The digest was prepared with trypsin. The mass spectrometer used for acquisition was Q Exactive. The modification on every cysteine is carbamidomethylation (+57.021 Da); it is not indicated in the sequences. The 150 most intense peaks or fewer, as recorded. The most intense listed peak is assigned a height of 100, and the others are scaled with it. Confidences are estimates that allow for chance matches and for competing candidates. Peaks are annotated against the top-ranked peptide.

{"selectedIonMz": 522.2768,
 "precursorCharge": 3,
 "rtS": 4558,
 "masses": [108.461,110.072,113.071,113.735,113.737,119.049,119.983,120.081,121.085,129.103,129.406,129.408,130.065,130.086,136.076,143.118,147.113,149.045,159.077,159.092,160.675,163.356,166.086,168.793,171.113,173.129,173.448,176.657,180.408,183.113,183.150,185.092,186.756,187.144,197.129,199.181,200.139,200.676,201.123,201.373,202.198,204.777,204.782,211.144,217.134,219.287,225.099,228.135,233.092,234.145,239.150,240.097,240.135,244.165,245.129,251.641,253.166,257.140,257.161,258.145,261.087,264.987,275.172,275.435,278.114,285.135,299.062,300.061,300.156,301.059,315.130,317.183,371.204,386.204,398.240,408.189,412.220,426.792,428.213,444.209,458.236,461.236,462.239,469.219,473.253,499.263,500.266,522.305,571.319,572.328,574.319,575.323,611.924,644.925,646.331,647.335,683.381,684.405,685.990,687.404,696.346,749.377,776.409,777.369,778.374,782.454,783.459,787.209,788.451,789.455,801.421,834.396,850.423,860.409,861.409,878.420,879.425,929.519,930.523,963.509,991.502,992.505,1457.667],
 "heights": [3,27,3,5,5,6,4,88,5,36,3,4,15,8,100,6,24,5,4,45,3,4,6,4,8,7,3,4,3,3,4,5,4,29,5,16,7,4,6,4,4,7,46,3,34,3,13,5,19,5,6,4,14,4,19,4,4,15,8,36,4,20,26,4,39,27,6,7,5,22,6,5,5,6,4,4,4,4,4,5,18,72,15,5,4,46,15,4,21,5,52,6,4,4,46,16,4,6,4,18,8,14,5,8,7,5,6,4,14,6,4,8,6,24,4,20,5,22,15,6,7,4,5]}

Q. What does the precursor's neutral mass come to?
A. A neutral mass of 1563.809 Da follows from (m/z − 1.00728) × 3.

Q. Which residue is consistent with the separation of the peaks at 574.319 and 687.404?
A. The two peaks differ by 113.085; this matches leucine or isoleucine (L/I), residue mass 113.084.

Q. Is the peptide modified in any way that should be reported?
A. No, nothing to report.

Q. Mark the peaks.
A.
147.113 → y1 +K
275.172 → y2 +Q
461.236 → y4 +GE
574.319 → y5 +L
687.404 → y6 +L
788.451 → y7 +T
499.263 → b4
646.331 → b5 +F
777.369 → b6 +M
878.420 → b7 +T
991.502 → b8 +L
129.103 → y1-H2O
130.086 → y1-NH3
257.161 → y2-H2O
258.145 → y2-NH3
386.204 → y3-H2O
444.209 → y4-NH3
253.166 → b2-NH3
860.409 → b7-H2O
749.377 → a6
850.423 → a7
963.509 → a8
300.156 → LGE internal
315.130 → GEQ internal
428.213 → LGEQ internal
120.081 → immonium F
121.085 → immonium F M+1
462.239 → y4 M+1
500.266 → b4 M+1
575.323 → y5 M+1
647.335 → b5 M+1
778.374 → b6 M+1
789.455 → y7 M+1
861.409 → b7-H2O M+1
879.425 → b7 M+1
992.505 → b8 M+1

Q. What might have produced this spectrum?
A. IRNDFMTLLGEQK, 99%
Probably mixed in: YNIPFFVERPGPK (3+), giving y2 244.165, b2 278.114, y4 398.240, y6 683.381, y7 782.454, y8 929.519